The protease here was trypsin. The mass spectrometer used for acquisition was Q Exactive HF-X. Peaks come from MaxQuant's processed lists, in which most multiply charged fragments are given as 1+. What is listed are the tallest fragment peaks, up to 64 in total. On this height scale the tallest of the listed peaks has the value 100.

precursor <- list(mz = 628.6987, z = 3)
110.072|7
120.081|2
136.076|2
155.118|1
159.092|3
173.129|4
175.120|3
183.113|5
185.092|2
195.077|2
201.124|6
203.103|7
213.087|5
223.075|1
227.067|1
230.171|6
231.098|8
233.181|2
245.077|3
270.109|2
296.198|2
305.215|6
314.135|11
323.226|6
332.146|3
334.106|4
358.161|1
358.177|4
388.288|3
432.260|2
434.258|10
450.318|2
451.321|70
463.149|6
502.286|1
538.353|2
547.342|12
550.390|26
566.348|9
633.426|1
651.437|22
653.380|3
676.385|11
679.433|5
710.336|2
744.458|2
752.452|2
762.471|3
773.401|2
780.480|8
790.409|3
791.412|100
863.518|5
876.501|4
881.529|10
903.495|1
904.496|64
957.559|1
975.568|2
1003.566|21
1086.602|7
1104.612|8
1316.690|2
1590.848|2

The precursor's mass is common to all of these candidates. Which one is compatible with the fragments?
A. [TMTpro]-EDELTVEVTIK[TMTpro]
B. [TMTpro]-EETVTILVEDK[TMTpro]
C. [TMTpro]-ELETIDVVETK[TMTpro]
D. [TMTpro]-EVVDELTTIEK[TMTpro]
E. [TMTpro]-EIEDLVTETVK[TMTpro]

Answer: E

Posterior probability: 99%
Peaks accounted for:
y1: 451.321
y2: 550.390
y3: 651.437
y4: 780.480
y5: 881.529
b1: 434.258
b2: 547.342
b3: 676.385
b4: 791.412
b5: 904.496
b6: 1003.566
b7: 1104.612
y3-H2O: 633.426
y4-H2O: 762.471
y5-H2O: 863.518
y5-H2O++: 432.260
b4-H2O: 773.401
b7-H2O: 1086.602
b9-H2O: 1316.690
a5: 876.501
a6: 975.568
internal VT-CO: 173.129
internal VT-H2O: 183.113
internal VT: 201.124
internal TE-CO: 203.103
internal TE-H2O: 213.087
internal ED-H2O: 227.067
internal TE: 231.098
internal ED: 245.077
internal TET-H2O: 314.135
internal TET: 332.146
internal IED: 358.161
intact tag: 305.215